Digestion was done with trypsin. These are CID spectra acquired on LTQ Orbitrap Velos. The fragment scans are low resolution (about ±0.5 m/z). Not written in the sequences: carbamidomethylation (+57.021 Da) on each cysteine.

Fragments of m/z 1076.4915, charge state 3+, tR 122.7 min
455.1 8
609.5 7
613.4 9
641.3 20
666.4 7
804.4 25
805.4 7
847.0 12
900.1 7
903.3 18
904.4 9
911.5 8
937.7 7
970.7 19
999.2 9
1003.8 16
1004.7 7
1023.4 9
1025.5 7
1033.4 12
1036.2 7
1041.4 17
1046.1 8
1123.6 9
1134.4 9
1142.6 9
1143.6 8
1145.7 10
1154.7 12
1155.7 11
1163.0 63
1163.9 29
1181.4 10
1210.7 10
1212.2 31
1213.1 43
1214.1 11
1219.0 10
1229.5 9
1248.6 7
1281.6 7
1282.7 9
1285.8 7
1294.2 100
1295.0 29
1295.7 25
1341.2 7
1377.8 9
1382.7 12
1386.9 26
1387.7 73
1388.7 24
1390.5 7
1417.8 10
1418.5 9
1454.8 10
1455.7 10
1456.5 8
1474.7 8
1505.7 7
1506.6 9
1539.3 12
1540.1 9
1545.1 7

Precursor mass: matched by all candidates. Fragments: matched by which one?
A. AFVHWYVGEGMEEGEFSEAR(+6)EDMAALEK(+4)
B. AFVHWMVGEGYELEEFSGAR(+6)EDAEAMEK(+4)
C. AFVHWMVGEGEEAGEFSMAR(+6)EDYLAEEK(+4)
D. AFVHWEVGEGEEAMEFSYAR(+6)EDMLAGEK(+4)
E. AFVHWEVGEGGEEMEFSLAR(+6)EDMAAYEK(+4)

Candidate A. Matched b and y ions stand at 21 for A, 8 for B, 9 for C, 8 for D and 9 for E.

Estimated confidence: probable, 90%
Annotated peaks: 455.1 [b4], 613.4 [a5], 641.3 [b5], 666.4 [y6], 804.4 [b6], 805.4 [b6 M+1], 847.0 [y15^2], 911.5 [y16^2], 1041.4 [y18^2], 1134.4 [y20^2], 1163.0 [y21^2], 1212.2 [y22^2], 1281.6 [b22^2], 1294.2 [y23^2], 1382.7 [b24^2], 1418.5 [b25^2], 1455.7 [y25^2], 1474.7 [b26^2], 1506.6 [y13], 1539.3 [b27^2]